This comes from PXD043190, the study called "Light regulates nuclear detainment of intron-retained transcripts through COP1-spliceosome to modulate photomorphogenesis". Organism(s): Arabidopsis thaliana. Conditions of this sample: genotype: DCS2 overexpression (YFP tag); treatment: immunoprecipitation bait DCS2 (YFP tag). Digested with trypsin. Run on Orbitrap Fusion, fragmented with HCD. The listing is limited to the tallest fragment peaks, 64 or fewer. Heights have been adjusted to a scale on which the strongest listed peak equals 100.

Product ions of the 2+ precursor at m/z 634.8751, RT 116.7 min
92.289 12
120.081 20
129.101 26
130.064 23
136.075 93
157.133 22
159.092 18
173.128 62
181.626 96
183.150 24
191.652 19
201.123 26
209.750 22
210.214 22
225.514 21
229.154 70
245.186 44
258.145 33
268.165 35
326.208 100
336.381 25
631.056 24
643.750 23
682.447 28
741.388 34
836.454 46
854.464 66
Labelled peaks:
173.128  a2
201.123  b2
245.186  y2
258.145  b3
268.165  int(PGL)
682.447  y7
741.388  b8
836.454  b9-H2O
854.464  b9
Call: SIGIDTPGLVALL - almost certain
Monoisotopic mass: 1267.7388 Da
Matched intensity: 36%
Cleavages seen: 6 of 12
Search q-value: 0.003
Precursor neutral mass: 1267.736 Da
Residues the ladder does not order: S1-I2, I4-T6, P7-G8, V10-A11